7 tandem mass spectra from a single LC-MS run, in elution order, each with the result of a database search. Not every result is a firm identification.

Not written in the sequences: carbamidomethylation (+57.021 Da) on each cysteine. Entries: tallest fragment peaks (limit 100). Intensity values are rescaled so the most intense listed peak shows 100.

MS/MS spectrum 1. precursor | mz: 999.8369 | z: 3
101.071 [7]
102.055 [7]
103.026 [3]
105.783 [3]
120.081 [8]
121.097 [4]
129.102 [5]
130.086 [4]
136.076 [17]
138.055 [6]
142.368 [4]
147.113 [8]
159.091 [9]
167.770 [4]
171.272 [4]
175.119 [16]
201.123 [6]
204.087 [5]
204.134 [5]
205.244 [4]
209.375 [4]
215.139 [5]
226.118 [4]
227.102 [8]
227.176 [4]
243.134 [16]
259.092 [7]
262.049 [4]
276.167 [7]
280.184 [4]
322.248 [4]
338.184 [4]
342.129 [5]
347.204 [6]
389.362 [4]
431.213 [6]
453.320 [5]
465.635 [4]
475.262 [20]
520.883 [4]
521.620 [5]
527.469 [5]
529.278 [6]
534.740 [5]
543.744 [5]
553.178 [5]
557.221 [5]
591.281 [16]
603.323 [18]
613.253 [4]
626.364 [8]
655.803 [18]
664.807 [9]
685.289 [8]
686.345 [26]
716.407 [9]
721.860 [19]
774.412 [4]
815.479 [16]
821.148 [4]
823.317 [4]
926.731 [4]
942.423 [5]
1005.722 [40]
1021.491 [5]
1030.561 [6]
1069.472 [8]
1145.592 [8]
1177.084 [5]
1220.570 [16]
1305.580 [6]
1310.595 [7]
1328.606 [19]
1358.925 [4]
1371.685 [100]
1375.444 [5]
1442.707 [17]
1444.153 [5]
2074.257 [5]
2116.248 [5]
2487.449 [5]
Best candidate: GGAGTGGTGSPQASLEILAPEDSQVLQQATR isolated at M+1 [highly likely, 90%]
Modifications: none
Formula: C124H206N38O48
Calculated mass: 2995.4847 Da
From protein: Angiomotin-like protein 2 (AMOTL2, Q9Y2J4)
Protein positions: 41-71
Stretches of unproven order: G1-E16, P20-E21, S23-Q24
Annotated peaks:
m/z 101.071: imm(Q)
m/z 102.055: imm(E)
m/z 175.119: y1
m/z 201.123: int. SL
m/z 215.139: int. LE-CO
m/z 226.118: int. PQ
m/z 227.102: int. PE
m/z 227.176: int. IL
m/z 243.134: int. LE
m/z 276.167: y2
m/z 342.129: int. PED
m/z 347.204: y3
m/z 475.262: y4
m/z 557.221: int. PEDSQ
m/z 603.323: y5
m/z 685.289: b10-H2O
m/z 686.345: y12++
m/z 716.407: y6
m/z 721.860: y13++
m/z 815.479: y7
m/z 1030.561: y9
m/z 1145.592: y10
m/z 1310.595: b16-H2O
m/z 1328.606: b16
m/z 1371.685: y12
m/z 1442.707: y13

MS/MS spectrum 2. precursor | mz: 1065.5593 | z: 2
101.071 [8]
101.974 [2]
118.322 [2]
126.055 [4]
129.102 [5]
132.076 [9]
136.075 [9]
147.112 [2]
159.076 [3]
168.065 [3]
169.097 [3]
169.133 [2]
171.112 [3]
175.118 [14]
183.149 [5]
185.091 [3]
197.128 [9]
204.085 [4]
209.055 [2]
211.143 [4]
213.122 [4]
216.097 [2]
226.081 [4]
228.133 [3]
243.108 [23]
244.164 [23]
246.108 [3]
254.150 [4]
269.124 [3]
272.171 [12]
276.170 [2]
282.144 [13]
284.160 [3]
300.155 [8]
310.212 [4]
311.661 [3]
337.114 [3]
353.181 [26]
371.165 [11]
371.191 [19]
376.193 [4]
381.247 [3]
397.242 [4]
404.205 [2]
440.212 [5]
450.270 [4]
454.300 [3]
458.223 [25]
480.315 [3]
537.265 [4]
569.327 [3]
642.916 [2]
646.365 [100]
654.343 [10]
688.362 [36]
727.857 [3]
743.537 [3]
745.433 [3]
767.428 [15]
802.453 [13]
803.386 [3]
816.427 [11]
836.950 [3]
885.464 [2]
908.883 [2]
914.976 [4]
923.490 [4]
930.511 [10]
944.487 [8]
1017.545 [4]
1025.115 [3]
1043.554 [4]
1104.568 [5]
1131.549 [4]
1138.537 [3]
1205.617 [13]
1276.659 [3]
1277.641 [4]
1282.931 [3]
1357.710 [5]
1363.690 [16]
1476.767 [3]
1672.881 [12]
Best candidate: (ac)-AVSASPVISATSSGAGVPGGLFR [almost certain, 99%]
Modifications: acetylation on the N-terminus
Formula: C93H152N26O31
Calculated mass: 2129.1117 Da
Mass error: -3.6 ppm
From protein: Dachshund homolog 2 (DACH2, Q96NX9)
Protein positions: 2-24
Stretches of unproven order: A1-V2, P6-V7, G14-A15, P18-F22
Annotated peaks:
m/z 159.076: int. SA
m/z 169.133: int. PV-CO
m/z 171.112: int. GL
m/z 175.118: y1
m/z 185.091: int. SP
m/z 197.128: int. PV
m/z 213.122: b2
m/z 216.097: int. SGA
m/z 228.133: int. AGV
m/z 246.108: int. SAS
m/z 254.150: int. GVP
m/z 282.144: b3-H2O
m/z 284.160: int. SPV
m/z 300.155: b3
m/z 310.212: int. PVI
m/z 353.181: b4-H2O
m/z 371.191: b4
m/z 397.242: int. SPVI
m/z 440.212: b5-H2O
m/z 458.223: b5
m/z 537.265: b6-H2O
m/z 569.327: int. PVISAT
m/z 646.365: y6
m/z 654.343: b7
m/z 745.433: y7
m/z 767.428: b8
m/z 802.453: y8
m/z 836.950: y18++
m/z 930.511: y10
m/z 1017.545: y11
m/z 1104.568: y12
m/z 1205.617: y13
m/z 1276.659: y14
m/z 1363.690: y15
m/z 1476.767: y16
m/z 1672.881: y18

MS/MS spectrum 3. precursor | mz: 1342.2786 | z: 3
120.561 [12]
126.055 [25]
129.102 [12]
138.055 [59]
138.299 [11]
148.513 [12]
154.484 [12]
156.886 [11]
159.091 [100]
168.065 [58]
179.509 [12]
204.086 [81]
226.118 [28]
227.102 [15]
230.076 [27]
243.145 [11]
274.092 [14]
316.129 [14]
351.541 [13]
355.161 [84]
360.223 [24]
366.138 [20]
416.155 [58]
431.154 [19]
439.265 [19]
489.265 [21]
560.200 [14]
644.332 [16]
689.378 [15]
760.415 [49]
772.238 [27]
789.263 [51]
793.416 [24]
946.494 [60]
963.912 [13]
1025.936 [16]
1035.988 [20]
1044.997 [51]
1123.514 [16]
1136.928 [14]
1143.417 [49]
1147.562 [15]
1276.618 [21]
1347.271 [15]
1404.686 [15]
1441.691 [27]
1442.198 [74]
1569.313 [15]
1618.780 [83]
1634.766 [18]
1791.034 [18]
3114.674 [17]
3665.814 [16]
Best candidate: DNWEDEPQEPQEPN(deam)KVPLEDTETDELWASLEAAAK [about even, 45%] or DNWEDEPQEPQ(deam)EPNKVPLEDTETDELWASLEAAAK [about even, 40%]
The fragments leave the site open.
From protein: WD repeat-containing protein 74 (WDR74, Q6RFH5)
Protein positions: 323-357
Annotated peaks (top candidate):
m/z 129.102: y1-H2O
m/z 159.091: imm(W)
m/z 226.118: int. PQ
m/z 227.102: int. EP
m/z 230.076: b2
m/z 316.129: int. WE
m/z 355.161: int. EPQ
m/z 360.223: y4
m/z 416.155: b3
m/z 431.154: int. WED
m/z 489.265: y5
m/z 560.200: int. WEDE
m/z 689.378: y7
m/z 760.415: y8
m/z 772.238: b6-NH3
m/z 789.263: b6
m/z 946.494: y9
m/z 1035.988: y19-H2O++
m/z 1044.997: y19++
m/z 1143.417: b9
m/z 1404.686: y13
m/z 1441.691: y26++
m/z 1442.198: y26++ M+1
m/z 1618.780: y29++
m/z 1634.766: y15

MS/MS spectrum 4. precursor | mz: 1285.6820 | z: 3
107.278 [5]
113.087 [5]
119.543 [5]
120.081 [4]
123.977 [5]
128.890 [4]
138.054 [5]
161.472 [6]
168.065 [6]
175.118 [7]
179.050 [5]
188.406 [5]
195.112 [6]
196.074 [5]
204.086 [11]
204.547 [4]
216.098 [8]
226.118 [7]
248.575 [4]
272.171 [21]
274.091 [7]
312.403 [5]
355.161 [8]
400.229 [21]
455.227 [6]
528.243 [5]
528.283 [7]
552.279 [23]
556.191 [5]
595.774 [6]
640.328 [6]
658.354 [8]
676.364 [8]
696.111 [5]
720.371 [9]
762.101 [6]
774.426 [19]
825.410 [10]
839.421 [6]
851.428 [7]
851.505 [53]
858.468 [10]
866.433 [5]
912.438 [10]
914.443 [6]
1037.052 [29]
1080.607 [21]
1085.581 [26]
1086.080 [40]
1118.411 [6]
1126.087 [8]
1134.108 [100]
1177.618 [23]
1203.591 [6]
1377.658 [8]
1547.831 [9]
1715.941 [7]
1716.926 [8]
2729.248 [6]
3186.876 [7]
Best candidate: SQLSFLPTEAQAQVSPPPPYPAPQELTQPLLQQPR isolated at M+1 [more likely than not, 80%] or SQLSFLPTEAQ(deam)AQVSPPPPYPAPQELTQPLLQQPR [less likely, 5%]
The 1 Da shift has two readings: isotope or deamidation.
From protein: CREB-regulated transcription coactivator 3 (CRTC3, Q6UUV7)
Protein positions: 429-463
Annotated peaks (top candidate):
m/z 120.081: imm(F)
m/z 175.118: y1
m/z 195.112: int. PP
m/z 216.098: b2
m/z 226.118: int. PQ
m/z 272.171: y2
m/z 355.161: int. PQE
m/z 400.229: y3
m/z 455.227: int. PPPY
m/z 528.283: y4
m/z 552.279: int. PPPPY
m/z 658.354: b6-H2O
m/z 676.364: b6
m/z 774.426: y13++
m/z 851.505: y7
m/z 858.468: y15++
m/z 1037.052: y18++
m/z 1080.607: y9
m/z 1085.581: y19++
m/z 1086.080: y19++ M+1
m/z 1134.108: y20++
m/z 1177.618: y21++
m/z 1547.831: y13
m/z 1715.941: y15

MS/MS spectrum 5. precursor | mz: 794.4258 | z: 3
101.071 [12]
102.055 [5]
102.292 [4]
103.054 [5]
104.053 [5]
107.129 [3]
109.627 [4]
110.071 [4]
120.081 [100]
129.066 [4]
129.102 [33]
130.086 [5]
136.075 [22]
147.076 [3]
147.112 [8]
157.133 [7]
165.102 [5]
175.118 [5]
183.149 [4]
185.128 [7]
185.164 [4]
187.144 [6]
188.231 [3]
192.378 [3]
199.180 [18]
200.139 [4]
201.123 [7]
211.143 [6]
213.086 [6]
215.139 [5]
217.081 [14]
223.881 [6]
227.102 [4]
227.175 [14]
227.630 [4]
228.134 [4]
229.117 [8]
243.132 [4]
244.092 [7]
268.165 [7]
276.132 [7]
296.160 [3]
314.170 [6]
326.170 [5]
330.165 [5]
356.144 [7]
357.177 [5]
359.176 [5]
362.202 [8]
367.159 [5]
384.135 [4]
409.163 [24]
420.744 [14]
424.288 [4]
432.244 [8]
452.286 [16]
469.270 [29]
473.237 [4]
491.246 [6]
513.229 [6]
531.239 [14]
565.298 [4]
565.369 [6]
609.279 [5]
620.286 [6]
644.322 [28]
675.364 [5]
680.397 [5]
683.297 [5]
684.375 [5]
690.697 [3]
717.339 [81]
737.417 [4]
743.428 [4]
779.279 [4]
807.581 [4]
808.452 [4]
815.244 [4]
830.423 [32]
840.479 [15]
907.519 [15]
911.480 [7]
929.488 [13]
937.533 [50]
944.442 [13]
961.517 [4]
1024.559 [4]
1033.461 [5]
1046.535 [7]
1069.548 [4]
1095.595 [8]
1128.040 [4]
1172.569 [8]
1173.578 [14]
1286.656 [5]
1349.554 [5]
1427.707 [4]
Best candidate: TDLSNIPGLLAIDQVLPEESQK isolated at M+1 [highly likely, 90%]
Modifications: none
Formula: C104H174N26O37
Calculated mass: 2379.2533 Da
From protein: WD repeat-containing protein 44 (WDR44, Q5JSH3)
Protein positions: 102-123
Stretches of unproven order: T1-D2, S4-N5, P7-L9, D13-Q14, S20-Q21
Annotated peaks:
m/z 101.071: imm(Q)
m/z 102.055: imm(E)
m/z 129.102: y1-H2O
m/z 130.086: y1-NH3
m/z 147.112: y1
m/z 217.081: b2
m/z 268.165: int. IPG
m/z 330.165: b3
m/z 356.144: int. PEE
m/z 357.177: int. IDQ
m/z 359.176: y6++
m/z 362.202: y3
m/z 452.286: int. PGLLA
m/z 473.237: y4-H2O
m/z 491.246: y4
m/z 513.229: b5-H2O
m/z 531.239: b5
m/z 565.369: int. PGLLAI
m/z 620.286: y5
m/z 644.322: b6
m/z 717.339: y6
m/z 830.423: y7
m/z 911.480: b9
m/z 929.488: y8
m/z 1024.559: b10
m/z 1095.595: b11
m/z 1172.569: y10
m/z 1173.578: y10 M+1

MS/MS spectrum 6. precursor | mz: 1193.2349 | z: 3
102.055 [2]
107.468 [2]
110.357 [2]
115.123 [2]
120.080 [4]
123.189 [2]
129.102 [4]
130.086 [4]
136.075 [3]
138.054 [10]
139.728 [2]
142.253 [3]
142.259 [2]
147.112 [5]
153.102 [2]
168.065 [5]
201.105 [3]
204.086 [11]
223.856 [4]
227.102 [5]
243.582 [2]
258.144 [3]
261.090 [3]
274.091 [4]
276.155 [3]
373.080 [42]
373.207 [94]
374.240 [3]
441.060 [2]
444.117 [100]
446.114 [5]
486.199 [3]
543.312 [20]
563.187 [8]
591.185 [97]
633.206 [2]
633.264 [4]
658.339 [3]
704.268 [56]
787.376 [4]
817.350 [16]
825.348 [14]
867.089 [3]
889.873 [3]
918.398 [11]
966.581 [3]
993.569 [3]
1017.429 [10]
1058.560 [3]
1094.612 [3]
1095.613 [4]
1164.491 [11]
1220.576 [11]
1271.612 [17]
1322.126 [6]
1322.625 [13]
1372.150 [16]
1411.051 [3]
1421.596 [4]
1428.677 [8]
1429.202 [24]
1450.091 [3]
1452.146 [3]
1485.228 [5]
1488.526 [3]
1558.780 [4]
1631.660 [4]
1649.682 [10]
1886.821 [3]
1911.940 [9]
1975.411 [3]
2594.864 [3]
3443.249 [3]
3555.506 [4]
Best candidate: CGDGAFLLTTTPRPVIVEPMEQFDDEDGLPEK isolated at M+1 [highly likely, 90%]
Modifications: only the fixed ones
Formula: C156H242N38O54S2
Calculated mass: 3575.6800 Da
From protein: Paraspeckle component 1 (PSPC1, Q8WXF1)
Protein positions: 216-247
Stretches of unproven order: C1-A5, P12-V17, P19-M20, E21-Q22, G28-L29
Annotated peaks:
m/z 102.055: imm(E)
m/z 120.080: imm(F)
m/z 129.102: y1-H2O
m/z 130.086: y1-NH3
m/z 147.112: y1
m/z 258.144: y2-H2O
m/z 276.155: y2
m/z 373.207: y3
m/z 374.240: int. FLL
m/z 486.199: int. PMEQ
m/z 543.312: y5
m/z 633.264: int. PMEQF
m/z 658.339: y6
m/z 787.376: y7
m/z 825.348: y14++
m/z 889.873: y15++
m/z 1017.429: y9
m/z 1164.491: y10
m/z 1220.576: y21++
m/z 1271.612: b23-H2O++
m/z 1372.150: y24++
m/z 1421.596: y12
m/z 1428.677: y25++
m/z 1485.228: y26++
m/z 1558.780: y27++
m/z 1631.660: y14-H2O
m/z 1649.682: y14

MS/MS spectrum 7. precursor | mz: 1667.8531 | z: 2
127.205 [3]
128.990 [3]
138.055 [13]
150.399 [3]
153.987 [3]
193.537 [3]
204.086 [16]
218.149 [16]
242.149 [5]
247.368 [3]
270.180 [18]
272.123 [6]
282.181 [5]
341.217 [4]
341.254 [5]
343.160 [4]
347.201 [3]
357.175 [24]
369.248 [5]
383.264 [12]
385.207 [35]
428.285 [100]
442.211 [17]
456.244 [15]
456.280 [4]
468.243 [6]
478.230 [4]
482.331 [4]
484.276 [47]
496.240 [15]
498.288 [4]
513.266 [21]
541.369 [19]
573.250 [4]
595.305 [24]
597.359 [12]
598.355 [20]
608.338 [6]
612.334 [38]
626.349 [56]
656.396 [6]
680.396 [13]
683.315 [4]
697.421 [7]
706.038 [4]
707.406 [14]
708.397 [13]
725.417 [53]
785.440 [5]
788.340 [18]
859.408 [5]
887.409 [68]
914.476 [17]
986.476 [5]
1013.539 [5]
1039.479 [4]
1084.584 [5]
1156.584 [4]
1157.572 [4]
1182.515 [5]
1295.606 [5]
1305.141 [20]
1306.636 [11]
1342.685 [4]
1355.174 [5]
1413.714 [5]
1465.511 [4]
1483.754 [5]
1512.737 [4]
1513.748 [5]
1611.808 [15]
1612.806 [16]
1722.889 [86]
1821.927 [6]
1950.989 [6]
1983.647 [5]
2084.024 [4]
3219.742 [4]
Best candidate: IQDVGLVPMGGVMSGAVPAAAAQEAVEEDIPIAK isolated at M+1 [highly likely, 90%]
Modifications: none
Formula: C145H241N37O48S2
Calculated mass: 3332.6996 Da
From protein: Large ribosomal subunit protein bL12m (MRPL12, P52815)
Protein positions: 92-125
Stretches of unproven order: I1-Q2, P8-A16, P18-A20, A21-E24, P31-I32, A33-K34
Annotated peaks:
m/z 218.149: y2
m/z 242.149: b2
m/z 270.180: int. VGL
m/z 272.123: int. DVG
m/z 282.181: int. PIA
m/z 343.160: int. QDV
m/z 357.175: b3
m/z 369.248: int. VGLV
m/z 385.207: int. DVGL
m/z 428.285: y4
m/z 442.211: int. PMGGV
m/z 456.244: b4
m/z 496.240: b5-NH3
m/z 513.266: b5
m/z 541.369: y5
m/z 573.250: int. PMGGVM
m/z 598.355: a6
m/z 608.338: b6-H2O
m/z 626.349: b6
m/z 656.396: y6
m/z 697.421: a7
m/z 707.406: b7-H2O
m/z 708.397: b7-NH3
m/z 725.417: b7
m/z 785.440: y7
m/z 914.476: y8
m/z 1013.539: y9
m/z 1084.584: y10
m/z 1305.141: y27++
m/z 1483.754: y14
m/z 1512.737: b16
m/z 1513.748: b16 M+1
m/z 1611.808: b17
m/z 1612.806: b17 M+1
m/z 1722.889: y17

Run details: The sample was sourced from Homo sapiens. Conditions of this sample: method: strong cation exchange fractionation; extract: strong cation exchange peptide fraction; fraction: SCX fraction 3. Proteins were subjected to digestion with trypsin. Peptide fragmentation: HCD.